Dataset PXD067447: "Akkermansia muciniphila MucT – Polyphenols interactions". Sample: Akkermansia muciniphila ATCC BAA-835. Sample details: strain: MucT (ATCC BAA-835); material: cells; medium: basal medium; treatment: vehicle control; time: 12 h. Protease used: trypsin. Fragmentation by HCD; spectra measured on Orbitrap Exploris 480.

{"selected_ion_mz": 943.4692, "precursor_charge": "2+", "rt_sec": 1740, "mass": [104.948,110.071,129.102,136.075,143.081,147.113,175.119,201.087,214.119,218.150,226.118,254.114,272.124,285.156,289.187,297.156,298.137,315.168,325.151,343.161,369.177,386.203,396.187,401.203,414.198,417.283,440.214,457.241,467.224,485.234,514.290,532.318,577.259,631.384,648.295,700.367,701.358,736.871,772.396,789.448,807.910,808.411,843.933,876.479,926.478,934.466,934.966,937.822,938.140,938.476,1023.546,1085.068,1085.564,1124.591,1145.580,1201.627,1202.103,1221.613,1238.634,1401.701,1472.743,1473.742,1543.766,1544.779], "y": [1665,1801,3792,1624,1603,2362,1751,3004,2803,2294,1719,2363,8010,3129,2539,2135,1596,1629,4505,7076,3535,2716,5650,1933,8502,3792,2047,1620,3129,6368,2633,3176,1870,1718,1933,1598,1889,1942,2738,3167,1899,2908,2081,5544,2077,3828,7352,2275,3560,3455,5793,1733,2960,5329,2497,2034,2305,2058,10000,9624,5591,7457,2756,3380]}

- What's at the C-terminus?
  Lysine, K.

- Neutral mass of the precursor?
  From (m/z − 1.00728) × 2 we get 1884.924 Da.

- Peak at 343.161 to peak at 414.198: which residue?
  A gap of 71.037 fits alanine (A), residue mass 71.037.

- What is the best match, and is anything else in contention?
  EAAAAAYNTFSSAVDKAAK (high)

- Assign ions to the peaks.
  129.102 is y1-H2O | 136.075 is imm(Y) | 143.081 is AA internal | 147.113 is y1 | 201.087 is b2 | 214.119 is AAA internal | 218.150 is y2 | 254.114 is b3-H2O | 272.124 is b3 | 285.156 is AAAA internal | 289.187 is y3 | 315.168 is a4 | 325.151 is b4-H2O | 343.161 is b4 | 386.203 is a5 | 396.187 is b5-H2O | 414.198 is b5 | 417.283 is y4 | 457.241 is a6 | 467.224 is b6-H2O | 485.234 is b6 | 631.384 is y6 | 648.295 is b7 | 701.358 is y13²⁺ | 736.871 is y14²⁺ | 772.396 is y15²⁺ | 789.448 is y8 | 807.910 is y16²⁺ | 808.411 is y16²⁺ M+1 | 876.479 is y9 | 934.466 is parent-H2O²⁺ | 934.966 is parent-NH3²⁺ | 1023.546 is y10 | 1124.591 is y11 | 1221.613 is y12-NH3 | 1238.634 is y12 | 1401.701 is y13 | 1472.743 is y14 | 1473.742 is y14 M+1 | 1543.766 is y15 | 1544.779 is y15 M+1

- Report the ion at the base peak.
  mz=1238.634; ion=y12; description=the last 12 residues (NTFSSAVDKAAK), charge 1+